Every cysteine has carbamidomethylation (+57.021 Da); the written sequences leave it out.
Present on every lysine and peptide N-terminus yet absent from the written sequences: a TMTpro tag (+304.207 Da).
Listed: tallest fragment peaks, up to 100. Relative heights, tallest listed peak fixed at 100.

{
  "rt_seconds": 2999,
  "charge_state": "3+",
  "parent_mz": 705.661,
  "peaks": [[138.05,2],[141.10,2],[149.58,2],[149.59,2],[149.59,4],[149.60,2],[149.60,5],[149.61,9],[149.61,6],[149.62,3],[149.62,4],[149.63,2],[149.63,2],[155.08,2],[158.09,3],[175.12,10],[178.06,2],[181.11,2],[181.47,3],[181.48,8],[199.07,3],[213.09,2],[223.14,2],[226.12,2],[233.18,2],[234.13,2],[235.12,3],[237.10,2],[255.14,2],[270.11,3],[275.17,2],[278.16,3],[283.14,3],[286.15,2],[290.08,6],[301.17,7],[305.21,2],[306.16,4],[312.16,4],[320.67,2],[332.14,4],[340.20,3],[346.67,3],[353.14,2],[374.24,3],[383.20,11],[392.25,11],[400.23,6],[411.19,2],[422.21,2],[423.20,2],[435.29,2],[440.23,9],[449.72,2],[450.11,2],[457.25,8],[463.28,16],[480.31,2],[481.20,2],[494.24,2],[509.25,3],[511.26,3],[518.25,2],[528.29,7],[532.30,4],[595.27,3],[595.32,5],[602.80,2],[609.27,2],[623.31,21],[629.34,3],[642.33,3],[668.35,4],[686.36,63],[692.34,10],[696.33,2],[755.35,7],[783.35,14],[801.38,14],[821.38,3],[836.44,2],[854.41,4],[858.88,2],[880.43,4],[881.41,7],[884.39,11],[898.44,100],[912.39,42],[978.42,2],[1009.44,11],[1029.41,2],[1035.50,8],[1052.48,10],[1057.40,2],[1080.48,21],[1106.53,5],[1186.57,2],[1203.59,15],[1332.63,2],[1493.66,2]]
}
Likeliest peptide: SACCEPAHPDGTAGPGAR
Match probability: 99%
Mods: only the fixed ones | Formula: C79[13C]7H136N26[15N]2O30S2 | Calculated monoisotopic mass: 2113.9594 Da | Share of listed intensity explained: 76% | Backbone bonds with an ion: 15 of 17 | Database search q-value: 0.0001 | Measured neutral mass: 2113.961 Da | Order taken from the database: P15-A17
Peak identities: 155.08 is int. GP; 158.09 is y1-NH3; 175.12 is y1; 213.09 is int. PD; 226.12 is int. AGP; 235.12 is int. HP; 270.11 is int. PDG; 283.14 is int. AGPG; 286.15 is y3-NH3; 290.08 is int. CE; 305.21 is whole tag; 306.16 is int. PAH; 383.20 is y4-NH3; 392.25 is b1; 400.23 is y4; 435.29 is a2; 440.23 is y5-NH3; 449.72 is y10++; 450.11 is int. CCE; 457.25 is y5; 463.28 is b2; 509.25 is y11-H2O++; 511.26 is y6-NH3; 518.25 is y11++; 528.29 is y6; 595.32 is a3; 609.27 is b8++; 623.31 is b3; 629.34 is y7; 668.35 is y8-H2O; 686.36 is y8; 755.35 is a4; 783.35 is b4; 801.38 is y9; 880.43 is y10-H2O; 881.41 is y10-NH3; 884.39 is a5; 898.44 is y10; 912.39 is b5; 1009.44 is b6; 1035.50 is y11; 1052.48 is a7; 1080.48 is b7; 1106.53 is y12; 1186.57 is y13-NH3; 1203.59 is y13; 1332.63 is y14

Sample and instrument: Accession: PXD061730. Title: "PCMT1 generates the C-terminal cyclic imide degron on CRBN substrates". Species listed for the study: Homo sapiens and Mus musculus. The sample: run type: fraction series; material: hippocampus; tmt channels: wild type and Crbn knockout mice (4 each); fraction: 7. The digesting enzyme was trypsin. Instrument = Orbitrap Eclipse; fragmentation = HCD.